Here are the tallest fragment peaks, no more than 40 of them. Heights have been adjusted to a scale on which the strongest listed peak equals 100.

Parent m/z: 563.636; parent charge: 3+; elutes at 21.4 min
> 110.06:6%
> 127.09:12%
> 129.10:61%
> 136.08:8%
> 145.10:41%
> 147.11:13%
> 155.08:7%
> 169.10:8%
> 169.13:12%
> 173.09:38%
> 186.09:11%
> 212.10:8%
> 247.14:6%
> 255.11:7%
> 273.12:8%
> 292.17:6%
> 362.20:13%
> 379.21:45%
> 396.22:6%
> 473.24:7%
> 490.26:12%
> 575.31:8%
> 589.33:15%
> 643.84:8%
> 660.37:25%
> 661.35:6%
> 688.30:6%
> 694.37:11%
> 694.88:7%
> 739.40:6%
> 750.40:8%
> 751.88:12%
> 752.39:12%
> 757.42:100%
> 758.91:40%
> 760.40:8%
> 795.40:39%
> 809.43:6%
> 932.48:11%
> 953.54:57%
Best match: ATGQSYKPVPAVQSQK, confident, 99%
Chemical formula: C74H121N21O24
Calculated mass: 1687.8893 Da
Share of listed intensity explained: 78%
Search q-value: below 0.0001
Source protein: Calcium-dependent secretion activator 2 (Cadps2, Q8BYR5)
Location: 592-607
Organism: Mus musculus
Peaks accounted for: 129.10 (y(1)-18), 136.08 (immonium Y), 145.10 (a(2)), 147.11 (y(1)), 155.08 (b(2)-18), 169.10 (internal-PA), 173.09 (b(2)), 186.09 (internal-GQ), 212.10 (b(3)-18), 273.12 (internal-GQS), 292.17 (internal-YK), 362.20 (y(3)), 379.21 (y(7)^2), 396.22 (internal-PAVQ), 473.24 (y(4)-17), 490.26 (y(4)), 589.33 (y(5)), 660.37 (y(6)), 739.40 (y(7)-18), 750.40 (y(14)-17^2), 757.42 (y(7)), 758.91 (y(14)^2), 809.43 (y(15)^2), 932.48 (b(9)), 953.54 (y(9))

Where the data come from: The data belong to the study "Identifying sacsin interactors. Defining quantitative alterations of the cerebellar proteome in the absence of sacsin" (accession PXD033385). Organisms in this study: Homo sapiens and Mus musculus. The peptides come from proteins digested with trypsin. The fragmentation method was HCD.